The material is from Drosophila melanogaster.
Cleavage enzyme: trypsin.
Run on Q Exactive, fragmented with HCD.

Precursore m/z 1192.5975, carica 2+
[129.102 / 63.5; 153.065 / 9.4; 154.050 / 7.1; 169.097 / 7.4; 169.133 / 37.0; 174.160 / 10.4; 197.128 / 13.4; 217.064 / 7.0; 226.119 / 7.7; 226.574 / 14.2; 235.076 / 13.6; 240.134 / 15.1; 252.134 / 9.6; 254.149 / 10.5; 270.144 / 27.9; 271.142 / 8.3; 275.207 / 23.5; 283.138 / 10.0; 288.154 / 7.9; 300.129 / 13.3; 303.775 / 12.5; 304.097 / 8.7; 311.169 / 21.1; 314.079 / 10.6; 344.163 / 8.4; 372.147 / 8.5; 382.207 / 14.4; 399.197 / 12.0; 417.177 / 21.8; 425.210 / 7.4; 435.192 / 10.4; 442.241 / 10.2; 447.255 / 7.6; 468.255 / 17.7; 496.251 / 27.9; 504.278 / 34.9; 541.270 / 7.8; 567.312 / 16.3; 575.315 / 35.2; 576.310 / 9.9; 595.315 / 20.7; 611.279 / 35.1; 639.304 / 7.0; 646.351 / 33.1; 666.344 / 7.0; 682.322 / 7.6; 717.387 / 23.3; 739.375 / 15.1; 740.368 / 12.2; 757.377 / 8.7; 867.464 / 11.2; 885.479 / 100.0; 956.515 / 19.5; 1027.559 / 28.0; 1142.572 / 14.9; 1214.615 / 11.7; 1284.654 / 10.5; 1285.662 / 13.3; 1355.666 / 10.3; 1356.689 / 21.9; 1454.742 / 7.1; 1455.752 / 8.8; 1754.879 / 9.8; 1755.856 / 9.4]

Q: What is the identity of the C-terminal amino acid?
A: Lysine, i.e. K.

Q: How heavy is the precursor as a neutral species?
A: The expression (m/z − 1.00728) × 2 evaluates to 2383.180 Da.

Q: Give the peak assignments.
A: 275.207 y2 +KK, 447.255 y4 +GD, 504.278 y5 +G, 575.315 y6 +A, 646.351 y7 +A, 717.387 y8 +A, 885.479 y10 +PA, 956.515 y11 +A, 1027.559 y12 +A, 1142.572 y13 +D, 1284.654 y15 +AA, 288.154 b3 +LSS, 435.192 b4 +M[+15.9949], 129.102 y1-H2O, 867.464 y10-H2O, 270.144 b3-H2O, 417.177 b4-H2O, 567.312 b6-CH4SO, 169.097 int AP, 169.133 int PV-CO, 197.128 int PV, 217.064 int SM[+15.9949]-H2O, 235.076 int SM[+15.9949], 240.134 int AAP, 254.149 int PVG, 311.169 int PVGG, 344.163 int M[+15.9949]PV, 382.207 int PAAAA, 1285.662 y15 13C

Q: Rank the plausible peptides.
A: LSSM[+15.9949]PVGGGGAVAAADAAPAAAAGGDKK
Conf.: firm, 99%

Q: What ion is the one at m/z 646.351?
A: At m/z 646.351: y7, corresponding to the last 7 residues (AAGGDKK), charge 1+.

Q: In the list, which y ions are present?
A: y2, y4, y5, y6, y7, y8, y10, y11, y12, y13 and y15.